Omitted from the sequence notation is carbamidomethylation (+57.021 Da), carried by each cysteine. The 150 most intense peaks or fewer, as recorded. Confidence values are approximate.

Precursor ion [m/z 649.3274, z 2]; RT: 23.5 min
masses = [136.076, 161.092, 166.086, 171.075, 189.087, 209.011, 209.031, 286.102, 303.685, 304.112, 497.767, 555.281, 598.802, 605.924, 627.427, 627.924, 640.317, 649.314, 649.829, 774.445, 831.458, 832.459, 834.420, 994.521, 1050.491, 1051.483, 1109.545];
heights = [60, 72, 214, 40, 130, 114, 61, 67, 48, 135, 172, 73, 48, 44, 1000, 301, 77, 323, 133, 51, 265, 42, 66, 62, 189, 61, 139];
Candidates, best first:
1. TSDYGTQLREK, probability 99%
PTMs: none
Calculated mass: 1296.6310 Da
Mass error: +7.1 ppm
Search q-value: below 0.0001
Neutral mass: 1296.640 Da
Stretches of unproven order: T6-K11
Annotated peaks:
136.076  Y immonium
161.092  a2+
171.075  b2-H2O+
189.087  b2+
286.102  b3-H2O+
304.112  b3+
497.767  y8++
555.281  y9++
598.802  y10++
640.317  p-H2O++
774.445  y6+
831.458  y7+
832.459  y7+ M+1
994.521  y8+
1109.545  y9+

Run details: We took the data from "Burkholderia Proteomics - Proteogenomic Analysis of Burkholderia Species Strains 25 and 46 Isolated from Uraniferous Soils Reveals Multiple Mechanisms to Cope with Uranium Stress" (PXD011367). Source organism: Burkholderia sp. H5.7(2011). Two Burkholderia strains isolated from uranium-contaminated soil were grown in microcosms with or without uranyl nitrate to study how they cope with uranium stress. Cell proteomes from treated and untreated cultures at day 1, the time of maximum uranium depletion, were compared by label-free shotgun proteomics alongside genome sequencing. Sample conditions: strain: SRS-46; genome: SAMN08567954; material: cells; treatment: untreated (no uranium); dose: 0 µM uranium; time: 1 day; medium: 4 M medium with 0.04% yeast extract. Protease: trypsin. Spectra from Q Exactive.